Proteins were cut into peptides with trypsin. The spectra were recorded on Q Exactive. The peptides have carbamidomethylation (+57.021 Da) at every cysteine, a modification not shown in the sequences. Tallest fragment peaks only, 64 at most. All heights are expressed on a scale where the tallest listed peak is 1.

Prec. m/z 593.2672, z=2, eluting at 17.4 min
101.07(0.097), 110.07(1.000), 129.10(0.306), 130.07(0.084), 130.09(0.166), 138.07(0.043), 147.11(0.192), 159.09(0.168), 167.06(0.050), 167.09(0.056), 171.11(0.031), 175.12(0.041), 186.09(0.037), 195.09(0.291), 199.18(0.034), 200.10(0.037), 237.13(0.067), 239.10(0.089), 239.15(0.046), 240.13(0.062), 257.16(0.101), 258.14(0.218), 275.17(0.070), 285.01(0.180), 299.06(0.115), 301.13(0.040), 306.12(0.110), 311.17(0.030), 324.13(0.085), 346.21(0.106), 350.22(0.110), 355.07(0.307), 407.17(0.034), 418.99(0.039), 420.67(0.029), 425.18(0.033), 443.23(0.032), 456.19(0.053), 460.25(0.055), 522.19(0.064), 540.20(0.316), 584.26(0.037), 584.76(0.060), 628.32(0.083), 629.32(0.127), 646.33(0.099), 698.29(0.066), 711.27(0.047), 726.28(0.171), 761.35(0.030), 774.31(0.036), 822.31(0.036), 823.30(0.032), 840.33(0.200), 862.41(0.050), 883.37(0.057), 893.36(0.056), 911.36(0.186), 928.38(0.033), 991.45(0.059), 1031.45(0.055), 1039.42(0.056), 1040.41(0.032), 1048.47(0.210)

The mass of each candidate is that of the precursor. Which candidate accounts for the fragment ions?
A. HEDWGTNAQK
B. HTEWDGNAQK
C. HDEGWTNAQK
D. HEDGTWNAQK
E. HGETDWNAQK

E, peptide HGETDWNAQK. Matches among the b and y ions: 11 for A, 11 for B, 11 for C, 13 for D and 19 for E.

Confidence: 0.99
Peak annotations: {"y(1) +K": 147.11, "y(2) +Q": 275.17, "y(3) +A": 346.21, "y(4) +N": 460.25, "y(5) +W": 646.33, "y(6) +D": 761.35, "y(7) +T": 862.41, "y(8) +E": 991.45, "y(9) +G": 1048.47, "b(2) +HG": 195.09, "b(3) +E": 324.13, "b(4) +T": 425.18, "b(5) +D": 540.20, "b(6) +W": 726.28, "b(7) +N": 840.33, "b(7)++": 420.67, "b(8) +A": 911.36, "b(8)++": 456.19, "b(9) +Q": 1039.42, "y(1)-H2O": 129.10, "y(1)-NH3": 130.09, "y(2)-H2O": 257.16, "y(2)-NH3": 258.14, "y(4)-NH3": 443.23, "y(9)-NH3": 1031.45, "b(3)-H2O": 306.12, "b(4)-H2O": 407.17, "b(5)-H2O": 522.19, "b(7)-H2O": 822.31, "b(7)-NH3": 823.30, "b(8)-H2O": 893.36, "a(2)": 167.09, "a(6)": 698.29, "a(8)": 883.37, "p-H2O++": 584.26, "p-NH3++": 584.76, "NA internal": 186.09, "AQ internal": 200.10, "WN internal": 301.13, "Q immonium": 101.07, "H immonium": 110.07, "W immonium": 159.09}